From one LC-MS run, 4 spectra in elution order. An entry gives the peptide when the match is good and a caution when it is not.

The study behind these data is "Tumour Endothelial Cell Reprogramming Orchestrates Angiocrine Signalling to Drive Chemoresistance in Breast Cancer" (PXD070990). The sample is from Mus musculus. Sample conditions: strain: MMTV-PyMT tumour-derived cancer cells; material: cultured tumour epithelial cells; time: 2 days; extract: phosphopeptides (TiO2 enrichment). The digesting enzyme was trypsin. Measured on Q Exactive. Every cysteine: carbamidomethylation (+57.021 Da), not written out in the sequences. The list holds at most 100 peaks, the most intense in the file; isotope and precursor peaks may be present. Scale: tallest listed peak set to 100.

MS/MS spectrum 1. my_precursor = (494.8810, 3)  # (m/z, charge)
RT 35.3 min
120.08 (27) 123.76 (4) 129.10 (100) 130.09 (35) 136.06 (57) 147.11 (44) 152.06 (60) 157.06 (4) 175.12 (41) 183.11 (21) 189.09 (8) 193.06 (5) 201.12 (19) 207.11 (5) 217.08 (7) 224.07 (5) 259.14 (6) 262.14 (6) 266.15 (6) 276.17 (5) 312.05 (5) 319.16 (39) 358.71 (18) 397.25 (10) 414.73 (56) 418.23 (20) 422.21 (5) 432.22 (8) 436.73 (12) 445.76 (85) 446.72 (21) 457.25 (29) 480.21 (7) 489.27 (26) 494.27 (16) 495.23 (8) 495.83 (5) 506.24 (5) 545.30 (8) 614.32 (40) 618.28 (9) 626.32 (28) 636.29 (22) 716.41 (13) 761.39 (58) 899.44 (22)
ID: LDS[Phospho]STCLHAVGDK
Estimated probability: 65%
Also possible: LDSS[Phospho]TCLHAVGDK 30%
The peaks do not settle the modification site.
Organism: Mus musculus
Annotation for the leading candidate: y1-H2O = 129.10, y1-NH3 = 130.09, y1 = 147.11, a2 = 201.12, y2 = 262.14, y3 = 319.16, y4 = 418.23, y5 = 489.27, y6 = 626.32, y12-H3PO4++ = 636.29, y8 = 899.44

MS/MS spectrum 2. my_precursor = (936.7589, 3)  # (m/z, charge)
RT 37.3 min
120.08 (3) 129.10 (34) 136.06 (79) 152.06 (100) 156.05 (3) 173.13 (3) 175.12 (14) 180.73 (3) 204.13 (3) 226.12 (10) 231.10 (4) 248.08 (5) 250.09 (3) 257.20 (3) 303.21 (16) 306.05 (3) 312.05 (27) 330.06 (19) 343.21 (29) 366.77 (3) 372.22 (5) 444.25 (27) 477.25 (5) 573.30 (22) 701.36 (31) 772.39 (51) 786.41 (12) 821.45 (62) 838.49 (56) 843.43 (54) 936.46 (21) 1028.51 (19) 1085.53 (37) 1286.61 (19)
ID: DKKPS[Phospho]LEGVEETESNGGQAAQETPAR
Estimated probability: 75%
Also possible: DKKPSLEGVEET[Phospho]ESNGGQAAQETPAR 15%; something else 10%
The peaks do not settle the modification site.
Organism: Mus musculus
Annotation for the leading candidate: y1 = 175.12, b2-H2O = 226.12, internal ET = 231.10, internal KK = 257.20, y3 = 343.21, b3 = 372.22, y4 = 444.25, y9-H2O++ = 477.25, y5 = 573.30, y6 = 701.36, y7 = 772.39, y8 = 843.43, y10 = 1028.51, y11 = 1085.53, y13 = 1286.61

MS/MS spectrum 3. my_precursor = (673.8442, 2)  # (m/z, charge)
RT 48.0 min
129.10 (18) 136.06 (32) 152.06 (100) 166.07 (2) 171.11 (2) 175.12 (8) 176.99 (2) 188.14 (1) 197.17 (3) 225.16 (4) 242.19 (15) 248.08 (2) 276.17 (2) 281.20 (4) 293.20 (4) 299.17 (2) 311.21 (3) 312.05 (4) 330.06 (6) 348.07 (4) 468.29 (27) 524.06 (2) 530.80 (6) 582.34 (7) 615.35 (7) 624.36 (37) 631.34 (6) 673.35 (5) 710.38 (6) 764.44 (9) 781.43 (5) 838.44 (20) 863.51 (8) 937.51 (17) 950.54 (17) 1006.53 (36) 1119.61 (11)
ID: LGQSVS[Phospho]LNPPVR
Estimated probability: 98%
Error: -1.2 ppm; Organism: Mus musculus; Residues the ladder does not order: L1-G2, S4-L7, P9-V11
Annotation: b2 = 171.11, y1 = 175.12, b3 = 299.17, y4 = 468.29, y5 = 582.34, y7-H3PO4 = 764.44, b8-H3PO4 = 781.43, y8-H3PO4 = 863.51, y9-H3PO4 = 950.54

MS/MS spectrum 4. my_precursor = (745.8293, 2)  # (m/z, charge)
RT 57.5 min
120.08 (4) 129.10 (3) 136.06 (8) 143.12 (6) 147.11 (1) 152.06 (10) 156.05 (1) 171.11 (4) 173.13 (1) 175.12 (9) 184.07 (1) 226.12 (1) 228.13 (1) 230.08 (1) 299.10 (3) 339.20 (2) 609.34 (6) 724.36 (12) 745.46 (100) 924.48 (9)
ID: GLGS[Phospho]GDTVDSSIFR
Estimated probability: 90%
Error: -0.6 ppm; Organism: Mus musculus; Residues the ladder does not order: G1-L2, S4-D6, T7-V8, S10-F13
Annotation: immonium F = 120.08, a2 = 143.12, b2 = 171.11, y1 = 175.12, b3 = 228.13, y5 = 609.34, y6 = 724.36, y8 = 924.48